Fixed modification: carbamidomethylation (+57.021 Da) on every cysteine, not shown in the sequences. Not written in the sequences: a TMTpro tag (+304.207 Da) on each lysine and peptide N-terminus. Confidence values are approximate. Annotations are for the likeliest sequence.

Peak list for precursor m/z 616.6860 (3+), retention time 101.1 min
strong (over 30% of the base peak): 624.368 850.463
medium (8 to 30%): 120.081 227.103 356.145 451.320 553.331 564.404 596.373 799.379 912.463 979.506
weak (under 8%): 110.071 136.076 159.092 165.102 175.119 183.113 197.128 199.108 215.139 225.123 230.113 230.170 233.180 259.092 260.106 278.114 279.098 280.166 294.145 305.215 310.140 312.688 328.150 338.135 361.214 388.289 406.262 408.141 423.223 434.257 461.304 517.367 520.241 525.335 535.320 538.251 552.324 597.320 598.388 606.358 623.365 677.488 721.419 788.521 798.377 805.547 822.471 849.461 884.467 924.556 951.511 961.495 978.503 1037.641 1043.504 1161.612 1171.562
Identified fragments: y1 at 451.320; y2 at 564.404; y3 at 677.488; y4 at 805.547; y6²⁺ at 525.335; b1 at 434.257; b2 at 597.320; b4 at 799.379; b5 at 912.463; b6 at 1043.504; b7 at 1171.562; y4-NH3 at 788.521; a1 at 406.262; a5 at 884.467; immonium Y at 136.076; cleaved tag at 305.215
Rank 1: EYSDLMQLLK 99%
PTMs: only the fixed ones; Theoretical neutral mass: 1847.0360 Da; Error: +0.1 ppm; Matched intensity: 21%; Bond coverage: 8 of 9; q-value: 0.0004; Taxon: Rattus norvegicus

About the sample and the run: Sample: Rattus norvegicus. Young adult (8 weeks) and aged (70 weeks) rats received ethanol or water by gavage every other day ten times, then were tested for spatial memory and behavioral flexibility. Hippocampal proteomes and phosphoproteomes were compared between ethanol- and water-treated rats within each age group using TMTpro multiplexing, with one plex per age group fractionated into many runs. Conditions of this sample: material: hippocampus; time: young adult (8 weeks old at start); tmt mix: ethanol gavage and water gavage rats; fraction: 9. Peptides were generated by digestion with trypsin. Instrument of acquisition: Q Exactive HF.